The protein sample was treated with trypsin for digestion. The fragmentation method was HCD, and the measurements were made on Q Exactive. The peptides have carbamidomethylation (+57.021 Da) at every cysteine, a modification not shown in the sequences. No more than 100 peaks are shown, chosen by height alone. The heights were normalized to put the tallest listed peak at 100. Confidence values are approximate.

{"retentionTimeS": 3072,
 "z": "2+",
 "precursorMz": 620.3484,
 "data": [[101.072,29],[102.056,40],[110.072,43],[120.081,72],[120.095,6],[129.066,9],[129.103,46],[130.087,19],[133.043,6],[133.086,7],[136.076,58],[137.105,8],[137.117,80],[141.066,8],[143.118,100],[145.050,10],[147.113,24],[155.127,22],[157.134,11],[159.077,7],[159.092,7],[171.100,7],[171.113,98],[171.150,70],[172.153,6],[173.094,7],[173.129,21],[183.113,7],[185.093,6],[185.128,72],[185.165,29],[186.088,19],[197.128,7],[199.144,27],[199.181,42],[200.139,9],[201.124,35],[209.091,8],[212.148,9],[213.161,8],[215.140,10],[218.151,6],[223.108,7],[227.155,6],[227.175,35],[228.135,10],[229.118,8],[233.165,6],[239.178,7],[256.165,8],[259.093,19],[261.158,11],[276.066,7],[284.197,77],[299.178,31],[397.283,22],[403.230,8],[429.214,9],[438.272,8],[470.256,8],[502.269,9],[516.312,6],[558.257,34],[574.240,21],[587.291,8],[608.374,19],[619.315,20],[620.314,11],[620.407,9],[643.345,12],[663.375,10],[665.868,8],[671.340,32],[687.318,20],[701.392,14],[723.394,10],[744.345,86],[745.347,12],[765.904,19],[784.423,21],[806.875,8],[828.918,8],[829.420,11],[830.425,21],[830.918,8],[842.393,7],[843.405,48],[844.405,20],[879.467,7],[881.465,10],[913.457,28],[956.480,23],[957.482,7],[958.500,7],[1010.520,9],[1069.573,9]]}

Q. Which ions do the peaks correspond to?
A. 155.127: y1 +K[+8.0142] | 212.148: y2 +G | 299.178: y3 +S | 574.240: y5 +CD | 687.318: y6 +L | 744.345: y7 +G | 843.405: y8 +V | 956.480: y9 +L | 1069.573: y10 +L | 171.113: b2 +AV | 284.197: b3 +L | 397.283: b4 +L | 137.117: y1-H2O | 1010.520: b10-H2O | 143.118: a2 | 133.043: imm C(cam) | 745.347: y7 13C | 844.405: y8 13C | 957.482: y9 13C

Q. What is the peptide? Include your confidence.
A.
- AVLLVGLCDSGK[+8.0142] [99%]

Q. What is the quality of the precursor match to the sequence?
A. The calculated m/z comes out at 620.3465, for an error of +3.1 ppm.

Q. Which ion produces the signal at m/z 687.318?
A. m/z 687.318 is due to y6, that is, the last 6 residues (LCDSGK), charge 1+.